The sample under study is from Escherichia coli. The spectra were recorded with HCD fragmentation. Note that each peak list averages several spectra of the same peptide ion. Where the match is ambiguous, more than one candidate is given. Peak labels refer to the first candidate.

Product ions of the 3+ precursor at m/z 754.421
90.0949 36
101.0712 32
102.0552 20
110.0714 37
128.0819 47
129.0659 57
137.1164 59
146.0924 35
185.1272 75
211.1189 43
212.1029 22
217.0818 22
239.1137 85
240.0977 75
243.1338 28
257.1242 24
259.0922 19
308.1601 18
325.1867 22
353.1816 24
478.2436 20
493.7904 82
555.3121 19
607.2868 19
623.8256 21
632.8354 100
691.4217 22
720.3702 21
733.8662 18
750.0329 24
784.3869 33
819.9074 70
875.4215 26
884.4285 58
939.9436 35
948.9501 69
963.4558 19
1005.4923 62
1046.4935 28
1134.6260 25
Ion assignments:
mz,ion
137.1164,y1-H2O
110.0714,immonium H
101.0712,immonium Q
1134.6260,y10
102.0552,immonium E
555.3121,b10-H2O++
Top candidate: ISEHK[Label:13C(6)15N(2)]PEAVKPLADVQEQVK[Label:13C(6)15N(2)]
ID confidence: 0.60
Next best: none of these, 0.40